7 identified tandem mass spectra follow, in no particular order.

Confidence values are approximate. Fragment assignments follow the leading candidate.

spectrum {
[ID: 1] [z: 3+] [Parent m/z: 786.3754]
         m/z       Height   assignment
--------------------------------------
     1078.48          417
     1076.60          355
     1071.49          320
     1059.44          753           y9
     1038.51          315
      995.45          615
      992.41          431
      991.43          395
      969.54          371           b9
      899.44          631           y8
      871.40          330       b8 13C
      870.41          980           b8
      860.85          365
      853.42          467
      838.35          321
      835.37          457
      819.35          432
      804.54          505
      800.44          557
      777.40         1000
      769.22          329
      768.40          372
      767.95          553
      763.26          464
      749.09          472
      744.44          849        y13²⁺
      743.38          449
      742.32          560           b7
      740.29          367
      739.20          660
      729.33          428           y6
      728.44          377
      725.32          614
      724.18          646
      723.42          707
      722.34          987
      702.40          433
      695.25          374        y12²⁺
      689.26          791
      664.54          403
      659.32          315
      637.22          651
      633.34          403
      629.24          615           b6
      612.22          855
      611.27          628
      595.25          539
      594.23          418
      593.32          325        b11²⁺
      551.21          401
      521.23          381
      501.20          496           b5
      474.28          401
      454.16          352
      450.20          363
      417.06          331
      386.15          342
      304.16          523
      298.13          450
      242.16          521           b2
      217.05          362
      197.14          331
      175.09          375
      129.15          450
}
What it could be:
* QLGDSQLQVSEIC[+57.0215]LGTM[+15.9949]NYGK: 90%
Mods: carbamidomethylation on C13 and oxidation on M17 | Chemical formula: C98H161N27O36S2 | Taxon: Trichodesmium erythraeum | Neutral mass: 2356.104 Da

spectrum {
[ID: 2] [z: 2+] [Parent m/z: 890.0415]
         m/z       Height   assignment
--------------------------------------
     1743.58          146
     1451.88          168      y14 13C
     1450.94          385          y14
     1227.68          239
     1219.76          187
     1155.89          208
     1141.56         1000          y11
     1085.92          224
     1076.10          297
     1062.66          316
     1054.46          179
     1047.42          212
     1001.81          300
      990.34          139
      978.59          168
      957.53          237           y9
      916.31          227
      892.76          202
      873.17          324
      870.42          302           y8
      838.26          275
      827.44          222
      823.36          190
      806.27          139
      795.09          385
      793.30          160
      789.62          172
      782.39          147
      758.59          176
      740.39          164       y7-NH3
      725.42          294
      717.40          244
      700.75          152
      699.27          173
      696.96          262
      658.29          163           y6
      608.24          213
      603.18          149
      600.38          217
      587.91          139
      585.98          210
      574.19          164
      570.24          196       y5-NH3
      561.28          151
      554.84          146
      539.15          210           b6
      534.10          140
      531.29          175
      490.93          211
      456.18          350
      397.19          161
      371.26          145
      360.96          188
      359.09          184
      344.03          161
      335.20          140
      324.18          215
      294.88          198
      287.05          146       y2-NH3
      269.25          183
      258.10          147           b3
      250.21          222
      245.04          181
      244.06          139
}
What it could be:
* GVTAPLVALSLVAAVLER: 90%
Mods: none | Chemical formula: C81H143N21O23 | Taxon: Trichodesmium erythraeum | Neutral mass: 1778.068 Da

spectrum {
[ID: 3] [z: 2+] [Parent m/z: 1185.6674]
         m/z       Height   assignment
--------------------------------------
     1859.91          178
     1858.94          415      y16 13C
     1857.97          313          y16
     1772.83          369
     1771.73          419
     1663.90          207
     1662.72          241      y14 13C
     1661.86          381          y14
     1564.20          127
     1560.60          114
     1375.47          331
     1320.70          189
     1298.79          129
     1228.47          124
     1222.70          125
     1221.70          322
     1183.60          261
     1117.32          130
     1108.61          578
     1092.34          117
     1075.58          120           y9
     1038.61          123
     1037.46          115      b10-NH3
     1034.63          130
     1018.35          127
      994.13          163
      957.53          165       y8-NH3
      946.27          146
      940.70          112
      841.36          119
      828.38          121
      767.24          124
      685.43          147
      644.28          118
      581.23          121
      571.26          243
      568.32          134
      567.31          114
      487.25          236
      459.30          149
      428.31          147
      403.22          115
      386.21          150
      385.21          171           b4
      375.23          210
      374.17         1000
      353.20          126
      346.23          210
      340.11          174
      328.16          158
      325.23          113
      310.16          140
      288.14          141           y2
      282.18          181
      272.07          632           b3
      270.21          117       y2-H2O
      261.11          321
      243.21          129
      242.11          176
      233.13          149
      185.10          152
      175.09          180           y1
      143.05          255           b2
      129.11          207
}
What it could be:
* AAELKPVPFTQLTTEEILTLR: 90%
Mods: none | Chemical formula: C108H180N26O33 | Taxon: Trichodesmium erythraeum | Neutral mass: 2369.320 Da

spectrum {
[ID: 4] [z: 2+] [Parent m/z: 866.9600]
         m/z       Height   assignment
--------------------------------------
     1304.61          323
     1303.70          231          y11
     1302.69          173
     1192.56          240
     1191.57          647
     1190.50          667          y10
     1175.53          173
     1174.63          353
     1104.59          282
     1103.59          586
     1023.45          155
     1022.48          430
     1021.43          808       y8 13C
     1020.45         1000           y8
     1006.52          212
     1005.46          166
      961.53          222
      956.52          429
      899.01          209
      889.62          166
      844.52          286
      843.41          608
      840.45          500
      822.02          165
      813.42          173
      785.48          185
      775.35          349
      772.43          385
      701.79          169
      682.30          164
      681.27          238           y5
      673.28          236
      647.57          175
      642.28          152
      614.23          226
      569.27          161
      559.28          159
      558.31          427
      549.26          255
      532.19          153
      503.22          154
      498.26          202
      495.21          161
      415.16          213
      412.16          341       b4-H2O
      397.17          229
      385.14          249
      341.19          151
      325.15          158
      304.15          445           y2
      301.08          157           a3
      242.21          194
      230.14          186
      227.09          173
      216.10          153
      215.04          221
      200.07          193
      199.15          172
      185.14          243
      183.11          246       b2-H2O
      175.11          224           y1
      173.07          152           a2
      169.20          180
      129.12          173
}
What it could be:
* LSQTLGLPLEYVDER: 90%
Mods: none | Chemical formula: C77H125N19O26 | Taxon: Trichodesmium erythraeum | Neutral mass: 1731.905 Da

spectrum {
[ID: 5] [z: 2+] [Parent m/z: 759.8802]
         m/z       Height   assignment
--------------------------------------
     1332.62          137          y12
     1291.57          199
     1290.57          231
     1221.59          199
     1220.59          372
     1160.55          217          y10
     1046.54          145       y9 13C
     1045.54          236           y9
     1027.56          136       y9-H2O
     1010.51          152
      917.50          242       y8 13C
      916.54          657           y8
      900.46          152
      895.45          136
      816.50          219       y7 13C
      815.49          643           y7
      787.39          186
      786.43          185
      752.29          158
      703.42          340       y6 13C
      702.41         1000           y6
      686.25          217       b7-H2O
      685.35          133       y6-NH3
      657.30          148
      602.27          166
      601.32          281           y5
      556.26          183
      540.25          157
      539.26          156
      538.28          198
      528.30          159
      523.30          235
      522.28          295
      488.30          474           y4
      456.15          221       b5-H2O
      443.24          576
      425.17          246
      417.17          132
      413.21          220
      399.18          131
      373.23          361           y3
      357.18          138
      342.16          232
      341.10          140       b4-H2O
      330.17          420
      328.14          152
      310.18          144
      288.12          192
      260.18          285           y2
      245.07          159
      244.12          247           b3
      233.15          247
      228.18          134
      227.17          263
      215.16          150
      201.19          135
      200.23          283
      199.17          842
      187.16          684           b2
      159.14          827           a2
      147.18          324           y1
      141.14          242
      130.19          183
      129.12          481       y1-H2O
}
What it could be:
* GEGDDETITIDLLK: 99%
Mods: none | Chemical formula: C64H107N15O27 | Taxon: Trichodesmium erythraeum | Neutral mass: 1517.746 Da

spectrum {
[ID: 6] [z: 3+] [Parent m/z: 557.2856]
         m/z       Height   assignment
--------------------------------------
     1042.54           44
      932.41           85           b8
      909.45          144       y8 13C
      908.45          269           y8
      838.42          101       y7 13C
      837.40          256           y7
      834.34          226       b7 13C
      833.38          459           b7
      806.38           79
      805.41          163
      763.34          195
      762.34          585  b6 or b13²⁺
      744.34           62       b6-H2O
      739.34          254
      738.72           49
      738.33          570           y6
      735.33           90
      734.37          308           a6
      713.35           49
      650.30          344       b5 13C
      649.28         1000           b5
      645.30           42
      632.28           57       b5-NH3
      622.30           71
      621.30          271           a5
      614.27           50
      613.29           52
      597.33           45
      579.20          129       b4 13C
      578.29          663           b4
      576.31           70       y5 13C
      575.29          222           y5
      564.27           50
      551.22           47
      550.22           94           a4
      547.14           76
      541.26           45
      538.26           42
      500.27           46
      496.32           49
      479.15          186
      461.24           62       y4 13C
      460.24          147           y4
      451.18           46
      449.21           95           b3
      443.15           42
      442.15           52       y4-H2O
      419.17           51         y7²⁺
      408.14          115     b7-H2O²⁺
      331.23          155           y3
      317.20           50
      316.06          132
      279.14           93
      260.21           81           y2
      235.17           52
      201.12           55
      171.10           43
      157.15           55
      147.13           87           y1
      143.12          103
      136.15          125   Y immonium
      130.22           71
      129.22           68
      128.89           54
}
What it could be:
* RYEEAIAVYDEAIK: 99%
Mods: none | Chemical formula: C75H116N18O25 | Taxon: Trichodesmium erythraeum | Neutral mass: 1668.835 Da

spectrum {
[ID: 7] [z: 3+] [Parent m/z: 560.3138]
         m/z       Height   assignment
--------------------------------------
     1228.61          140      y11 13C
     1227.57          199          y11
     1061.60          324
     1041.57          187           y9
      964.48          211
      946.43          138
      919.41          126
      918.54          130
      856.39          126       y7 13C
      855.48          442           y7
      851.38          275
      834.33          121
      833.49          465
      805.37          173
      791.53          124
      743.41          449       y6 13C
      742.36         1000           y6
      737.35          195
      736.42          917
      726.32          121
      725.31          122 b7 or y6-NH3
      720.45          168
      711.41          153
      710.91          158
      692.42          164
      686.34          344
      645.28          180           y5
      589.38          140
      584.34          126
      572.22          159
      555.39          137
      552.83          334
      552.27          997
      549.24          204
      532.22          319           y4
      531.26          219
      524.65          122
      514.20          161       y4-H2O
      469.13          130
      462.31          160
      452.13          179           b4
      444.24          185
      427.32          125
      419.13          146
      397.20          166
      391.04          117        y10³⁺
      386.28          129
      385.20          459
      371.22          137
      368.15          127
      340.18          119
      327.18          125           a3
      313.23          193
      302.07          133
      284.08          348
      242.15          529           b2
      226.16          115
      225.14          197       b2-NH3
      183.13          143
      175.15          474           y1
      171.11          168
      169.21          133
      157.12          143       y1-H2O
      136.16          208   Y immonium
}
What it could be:
* LQLPGESVLPIGHYR: 99%
Mods: none | Chemical formula: C77H123N21O21 | Taxon: Trichodesmium erythraeum | Neutral mass: 1677.920 Da

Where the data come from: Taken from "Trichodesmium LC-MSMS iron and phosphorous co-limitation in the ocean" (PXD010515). Biological source: Trichodesmium erythraeum IMS101. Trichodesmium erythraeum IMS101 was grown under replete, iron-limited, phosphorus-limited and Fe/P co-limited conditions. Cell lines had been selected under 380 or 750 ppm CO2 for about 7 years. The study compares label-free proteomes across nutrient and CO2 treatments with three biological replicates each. Recorded for this sample: strain: IMS101. Proteolysis was carried out with trypsin. Tandem mass spectra were obtained on Orbitrap Fusion. Expect fragment mass errors of up to 0.5 m/z.